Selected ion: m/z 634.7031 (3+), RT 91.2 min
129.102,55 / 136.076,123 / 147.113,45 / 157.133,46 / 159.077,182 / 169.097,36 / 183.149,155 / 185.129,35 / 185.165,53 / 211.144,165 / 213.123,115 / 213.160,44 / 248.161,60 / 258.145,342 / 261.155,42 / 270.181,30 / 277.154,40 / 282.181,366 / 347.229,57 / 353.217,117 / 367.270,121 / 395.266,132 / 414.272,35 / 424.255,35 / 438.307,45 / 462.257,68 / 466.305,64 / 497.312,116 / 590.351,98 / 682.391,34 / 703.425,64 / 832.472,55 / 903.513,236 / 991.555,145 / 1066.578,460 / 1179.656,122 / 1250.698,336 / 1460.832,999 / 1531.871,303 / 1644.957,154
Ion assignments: 147.113: y1 +K; 248.161: y2 +T; 347.229: y3 +V; 462.257: y4 +D; 590.351: y5 +K; 703.425: y6 +I; 832.472: y7 +E; 903.513: y8 +A; 1066.578: y9 +Y; 1179.656: y10 +I; 1250.698: y11 +A; 682.391: y12^2 +L; 1460.832: y13 +P; 1531.871: y14 +A; 1644.957: y15 +L; 159.077: b2 +TG; 258.145: b3 +V; 129.102: y1-18; 353.217: b4-18; 424.255: b5-18; 157.133: internal LA-28; 169.097: internal AP; 183.149: internal PL-28; 185.129: internal LA; 185.165: internal VL-28; 211.144: internal PL; 213.160: internal VL; 270.181: internal GVL; 277.154: internal IY; 282.181: internal LAP; 395.266: internal LAPL; 136.076: Y immonium
Putative peptide: TGVLAPLAIYAEIKDVTK (99%)
Calculated monoisotopic mass: 1901.0874 Da
Mass error: +0.1 ppm
Explained intensity: 88%
Bond coverage: 16 of 17
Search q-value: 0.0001
Organism: Plasmodium falciparum
Neutral mass: 1901.087 Da
Residues the ladder does not order: T1-G2

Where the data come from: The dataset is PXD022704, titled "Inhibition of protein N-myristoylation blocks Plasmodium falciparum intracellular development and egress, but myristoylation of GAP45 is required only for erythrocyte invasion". Sample from Plasmodium falciparum 3D7. Saponin-lysed parasites; YnMyr-labelled proteins clicked to AzTB biotin, neutravidin-enriched, reduced, alkylated, on-bead trypsin digested, StageTip desalted; nanoLC C18 50 cm, Q Exactive DDA HCD, label-free quantification. Conditions of this sample: strain: 3D7; material: schizont-stage parasites (saponin-lysed infected erythrocytes); treatment: vehicle (DMSO); time: 11 hours labelling, 34 to 45 hours post-invasion; medium: RPMI 1640 with Albumax II; extract: YnMyr-labelled proteins, neutravidin enriched. The protein sample was treated with trypsin for digestion. Data were collected on Q Exactive.